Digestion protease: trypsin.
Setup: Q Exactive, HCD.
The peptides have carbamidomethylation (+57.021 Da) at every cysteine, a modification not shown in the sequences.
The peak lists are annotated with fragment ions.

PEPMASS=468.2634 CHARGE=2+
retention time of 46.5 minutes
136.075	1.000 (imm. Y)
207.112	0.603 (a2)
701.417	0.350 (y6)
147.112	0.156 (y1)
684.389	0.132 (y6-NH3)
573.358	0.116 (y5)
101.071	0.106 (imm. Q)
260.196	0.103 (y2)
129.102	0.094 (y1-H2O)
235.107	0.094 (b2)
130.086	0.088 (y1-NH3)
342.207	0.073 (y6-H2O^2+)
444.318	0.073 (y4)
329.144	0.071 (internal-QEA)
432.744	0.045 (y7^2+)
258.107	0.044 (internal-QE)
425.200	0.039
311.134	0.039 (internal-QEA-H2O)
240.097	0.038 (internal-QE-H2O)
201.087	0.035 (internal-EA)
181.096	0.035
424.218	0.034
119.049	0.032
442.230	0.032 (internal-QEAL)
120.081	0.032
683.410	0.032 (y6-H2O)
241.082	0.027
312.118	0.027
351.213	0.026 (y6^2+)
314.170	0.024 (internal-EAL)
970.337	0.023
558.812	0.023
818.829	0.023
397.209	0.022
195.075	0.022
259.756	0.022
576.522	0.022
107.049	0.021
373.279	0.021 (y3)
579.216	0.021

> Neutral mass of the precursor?
Mass (neutral) 934.512 Da, computed as (m/z − 1.00728) × 2.

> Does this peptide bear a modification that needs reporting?
Negative.

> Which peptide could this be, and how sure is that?
AYQEALLK
Estimated confidence: very high, 99%
Other contenders: none found

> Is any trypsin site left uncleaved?
No.

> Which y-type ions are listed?
y1, y2, y3, y4, y5, y6 and y7.

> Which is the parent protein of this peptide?
E1 ubiquitin-activating enzyme (Bma-uba-1, A0A1I9G3P0), residues 480 to 487 (shared; other genes: 1).